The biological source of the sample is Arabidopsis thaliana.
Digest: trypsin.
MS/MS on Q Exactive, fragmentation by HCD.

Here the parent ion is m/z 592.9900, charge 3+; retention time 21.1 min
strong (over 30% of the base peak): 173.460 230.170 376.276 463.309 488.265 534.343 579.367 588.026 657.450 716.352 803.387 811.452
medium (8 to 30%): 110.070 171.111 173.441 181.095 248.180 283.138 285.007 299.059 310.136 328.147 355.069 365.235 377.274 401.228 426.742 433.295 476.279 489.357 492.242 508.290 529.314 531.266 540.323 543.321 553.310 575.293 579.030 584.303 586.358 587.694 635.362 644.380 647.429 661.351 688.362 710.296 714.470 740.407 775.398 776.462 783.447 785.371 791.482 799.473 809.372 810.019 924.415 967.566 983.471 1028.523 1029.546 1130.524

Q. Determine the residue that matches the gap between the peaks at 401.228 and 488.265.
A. Between the peaks lies a gap of 87.037, matching serine (S), for which the residue mass is 87.032.

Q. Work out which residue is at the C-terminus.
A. Lysine, symbol K.

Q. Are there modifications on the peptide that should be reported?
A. Affirmative: a TMT 6/10/11-plex tag on the N-terminus and a TMT 6/10/11-plex tag on K13.

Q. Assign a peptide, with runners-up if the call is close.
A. (tmt)-NGSPMSPTEIASK(tmt)
Chance of being right: 99%

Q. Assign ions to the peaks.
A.
376.276 y1
463.309 y2
534.343 y3
647.429 y4
776.462 y5
401.228 b2
488.265 b3
716.352 b5
803.387 b6
1130.524 b9
785.371 b6-H2O
983.471 b8-H2O
688.362 a5
775.398 a6
310.136 PTE-H2O internal
328.147 PTE internal
230.170 tag ion